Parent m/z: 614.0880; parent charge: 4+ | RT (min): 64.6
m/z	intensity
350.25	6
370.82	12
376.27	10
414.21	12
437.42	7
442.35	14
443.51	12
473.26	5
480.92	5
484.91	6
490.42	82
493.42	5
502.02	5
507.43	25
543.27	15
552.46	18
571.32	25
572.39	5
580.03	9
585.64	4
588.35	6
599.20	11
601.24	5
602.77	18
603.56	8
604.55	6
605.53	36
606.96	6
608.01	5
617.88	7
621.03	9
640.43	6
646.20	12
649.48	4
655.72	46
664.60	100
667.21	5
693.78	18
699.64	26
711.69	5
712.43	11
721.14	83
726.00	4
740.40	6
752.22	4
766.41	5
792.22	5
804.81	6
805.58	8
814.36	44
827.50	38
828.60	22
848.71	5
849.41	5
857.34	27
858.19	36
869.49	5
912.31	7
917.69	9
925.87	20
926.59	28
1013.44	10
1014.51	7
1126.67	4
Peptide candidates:
  (tmt)-VLEQQWISHTFDHINK(tmt): 0.99
Formula: C107[13C]8H175N27[15N]2O30
Backbone bonds with an ion: 12 of 15
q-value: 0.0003
From protein: E3 ubiquitin-protein ligase UBR3 (UBR3, Q6ZT12)
Observed mass: 2452.323 Da
Assignments: 376.27 [y1] | 490.42 [y2] | 740.40 [y4] | 370.82 [y4++] | 552.46 [y7++] | 621.03 [y8++] | 664.60 [y9++] | 721.14 [y10++] | 814.36 [y11++] | 442.35 [b2] | 571.32 [b3] | 699.64 [b4] | 827.50 [b5] | 1013.44 [b6] | 507.43 [b6++] | 1126.67 [b7] | 857.34 [b12++] | 925.87 [b13++] | 473.26 [y2-NH3] | 543.27 [y11+++ or a3] | 572.39 [b3 isotope] | 828.60 [b5 isotope] | 1014.51 [b6 isotope]

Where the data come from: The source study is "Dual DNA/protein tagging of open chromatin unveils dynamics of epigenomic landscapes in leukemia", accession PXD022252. The sample under study is from Homo sapiens. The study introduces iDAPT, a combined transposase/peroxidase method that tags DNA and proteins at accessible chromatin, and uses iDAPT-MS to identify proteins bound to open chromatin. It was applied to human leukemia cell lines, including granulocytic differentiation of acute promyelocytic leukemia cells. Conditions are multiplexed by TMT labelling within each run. The enzyme used for digestion was trypsin. Fragmentation: CID; instrument: LTQ Orbitrap. Fragment tolerance: 0.5 m/z.